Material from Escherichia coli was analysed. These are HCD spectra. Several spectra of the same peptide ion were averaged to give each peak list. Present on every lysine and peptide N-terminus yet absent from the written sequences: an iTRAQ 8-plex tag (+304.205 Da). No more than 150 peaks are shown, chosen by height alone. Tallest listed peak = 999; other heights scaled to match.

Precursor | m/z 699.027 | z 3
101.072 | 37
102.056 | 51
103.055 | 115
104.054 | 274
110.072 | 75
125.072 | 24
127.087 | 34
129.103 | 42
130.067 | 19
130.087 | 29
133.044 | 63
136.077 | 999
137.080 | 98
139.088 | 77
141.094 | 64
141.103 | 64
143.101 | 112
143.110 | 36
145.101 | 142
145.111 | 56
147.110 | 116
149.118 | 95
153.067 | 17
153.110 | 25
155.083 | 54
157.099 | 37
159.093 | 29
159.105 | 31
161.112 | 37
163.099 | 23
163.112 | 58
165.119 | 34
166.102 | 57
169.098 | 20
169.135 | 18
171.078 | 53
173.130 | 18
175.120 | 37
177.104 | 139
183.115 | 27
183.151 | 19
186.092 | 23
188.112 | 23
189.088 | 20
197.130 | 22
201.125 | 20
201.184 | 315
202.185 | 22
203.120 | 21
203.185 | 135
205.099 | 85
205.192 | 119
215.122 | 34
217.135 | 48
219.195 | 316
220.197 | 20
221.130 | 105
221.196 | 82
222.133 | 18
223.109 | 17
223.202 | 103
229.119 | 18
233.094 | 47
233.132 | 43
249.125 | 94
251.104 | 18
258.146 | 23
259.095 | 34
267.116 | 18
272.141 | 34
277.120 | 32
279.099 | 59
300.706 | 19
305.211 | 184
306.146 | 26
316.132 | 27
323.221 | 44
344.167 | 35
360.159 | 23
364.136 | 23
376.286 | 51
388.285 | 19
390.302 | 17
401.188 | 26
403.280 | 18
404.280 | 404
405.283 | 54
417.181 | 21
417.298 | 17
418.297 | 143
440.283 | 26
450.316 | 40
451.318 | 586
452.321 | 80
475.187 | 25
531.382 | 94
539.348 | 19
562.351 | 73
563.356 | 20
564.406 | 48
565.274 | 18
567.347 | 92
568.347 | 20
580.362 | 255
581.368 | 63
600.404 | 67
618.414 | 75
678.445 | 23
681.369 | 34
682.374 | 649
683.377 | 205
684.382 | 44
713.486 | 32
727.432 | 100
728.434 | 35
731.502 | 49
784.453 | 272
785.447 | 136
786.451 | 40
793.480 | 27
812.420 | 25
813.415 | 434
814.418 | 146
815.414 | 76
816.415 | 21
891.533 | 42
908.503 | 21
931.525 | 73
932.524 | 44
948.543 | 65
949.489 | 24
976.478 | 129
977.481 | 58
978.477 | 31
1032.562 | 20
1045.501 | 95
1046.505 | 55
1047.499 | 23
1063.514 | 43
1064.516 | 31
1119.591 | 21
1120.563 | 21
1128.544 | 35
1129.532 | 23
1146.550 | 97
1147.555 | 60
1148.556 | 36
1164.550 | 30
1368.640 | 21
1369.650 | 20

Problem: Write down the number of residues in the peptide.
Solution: 12 residues.

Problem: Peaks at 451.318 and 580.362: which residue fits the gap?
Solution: Subtraction gives 129.044, which matches the residue mass of glutamate (E) (129.043).

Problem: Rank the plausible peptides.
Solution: VYDMYSTFGFEK
Match probability: 99%

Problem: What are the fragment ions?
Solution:
136.077	imm(Y)
682.374	b3
451.318	y1
813.415	b4
404.280	b1
104.054	imm(M)
784.453	y4
580.362	y2
683.377	b3 iso1
305.211	intact tag
814.418	b4 iso1
177.104	FG-CO internal
785.447	y4 iso1
976.478	b5
221.130	TF-CO internal
727.432	y3
137.080	imm(Y) iso1
1146.550	b7-H2O
1045.501	b6-H2O
249.125	TF internal
567.347	b2
205.099	FG internal
452.321	y1 iso1
815.414	b4 iso2
931.525	y5
562.351	y2-H2O
581.368	y2 iso1
1147.555	b7-H2O iso1
279.099	YD internal
977.481	b5 iso1
1046.505	b6-H2O iso1
405.283	b1 iso1
171.078	ST-H2O internal
102.056	imm(E)
376.286	a1
233.094	YS-H2O internal
932.524	y5 iso1
684.382	b3 iso2
1063.514	b6
786.451	y4 iso2
1148.556	b7-H2O iso2
728.434	y3 iso1
277.120	FE internal
1064.516	b6 iso1
978.477	b5 iso2
1164.550	b7
306.146	TFG internal
1047.499	b6-H2O iso2
816.415	b4 iso3
1368.640	b9
568.347	b2 iso1
1369.650	b9 iso1
1032.562	y6
189.088	ST internal
563.356	y2-H2O iso1
539.348	a2
222.133	TF-CO internal iso1
251.104	YS internal
223.109	YS-CO internal

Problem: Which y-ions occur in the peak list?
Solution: y1, y2, y3, y4, y5 and y6.

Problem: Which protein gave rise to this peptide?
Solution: Threonine--tRNA ligase (thrS, P0A8M3), residues 404 to 415.